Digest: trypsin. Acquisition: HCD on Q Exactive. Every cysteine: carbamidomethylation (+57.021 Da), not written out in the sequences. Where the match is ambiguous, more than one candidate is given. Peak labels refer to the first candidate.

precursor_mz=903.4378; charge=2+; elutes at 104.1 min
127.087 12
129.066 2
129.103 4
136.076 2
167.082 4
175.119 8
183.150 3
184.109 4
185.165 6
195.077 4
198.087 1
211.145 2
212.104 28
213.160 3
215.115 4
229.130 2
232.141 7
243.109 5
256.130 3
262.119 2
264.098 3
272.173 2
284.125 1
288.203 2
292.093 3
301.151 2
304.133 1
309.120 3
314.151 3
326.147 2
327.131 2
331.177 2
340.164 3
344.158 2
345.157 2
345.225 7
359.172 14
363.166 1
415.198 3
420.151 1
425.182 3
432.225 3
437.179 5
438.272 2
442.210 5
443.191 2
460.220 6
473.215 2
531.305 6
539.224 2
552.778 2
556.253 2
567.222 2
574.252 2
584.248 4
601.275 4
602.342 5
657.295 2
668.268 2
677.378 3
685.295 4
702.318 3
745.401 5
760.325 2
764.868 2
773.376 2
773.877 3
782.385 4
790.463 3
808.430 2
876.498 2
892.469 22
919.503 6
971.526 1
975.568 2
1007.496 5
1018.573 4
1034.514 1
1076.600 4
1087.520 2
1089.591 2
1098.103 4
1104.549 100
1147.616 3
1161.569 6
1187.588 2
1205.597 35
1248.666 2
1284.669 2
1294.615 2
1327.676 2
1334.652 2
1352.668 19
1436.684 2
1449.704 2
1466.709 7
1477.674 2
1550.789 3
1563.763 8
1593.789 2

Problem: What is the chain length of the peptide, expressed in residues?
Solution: 16 amino acid residues.

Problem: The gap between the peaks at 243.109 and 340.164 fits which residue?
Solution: The match is proline (P): gap 97.055, residue mass 97.053.

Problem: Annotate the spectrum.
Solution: 175.12 is y1 +R; 232.14 is y2 +G; 345.23 is y3 +L; 531.31 is y4 +W; 602.34 is y5 +A; 745.40 is y6 +E(+14.02); 892.47 is y7 +F; 1007.50 is y8 +D; 1104.55 is y9 +P; 552.78 is y9^2+; 1205.60 is y10 +T; 1352.67 is y11 +F; 1466.71 is y12 +N; 1563.76 is y13 +P; 782.39 is y13^2+; 129.07 is b2 +GA; 243.11 is b3 +N; 340.16 is b4 +P; 601.28 is b6 +NF; 702.32 is b7 +T; 1087.52 is y9-NH3; 1187.59 is y10-H2O; 1334.65 is y11-H2O; 773.38 is y13-H2O^2+; 773.88 is y13-NH3^2+; 437.18 is b5-NH3; 584.25 is b6-NH3; 685.30 is b7-NH3; 215.12 is a3; 184.11 is internal-NP-CO; 212.10 is internal-NP; 262.12 is internal-NF; 326.15 is internal-NPN; 345.16 is internal-NFT-H2O; 359.17 is internal-PNF; 363.17 is internal-NFT; 460.22 is internal-PNFT; 473.22 is internal-NPNF; 574.25 is internal-PDFE(+14.02)A

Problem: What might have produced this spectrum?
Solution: GANPNFTPDFE(+14.02)AWLGR [fairly confident]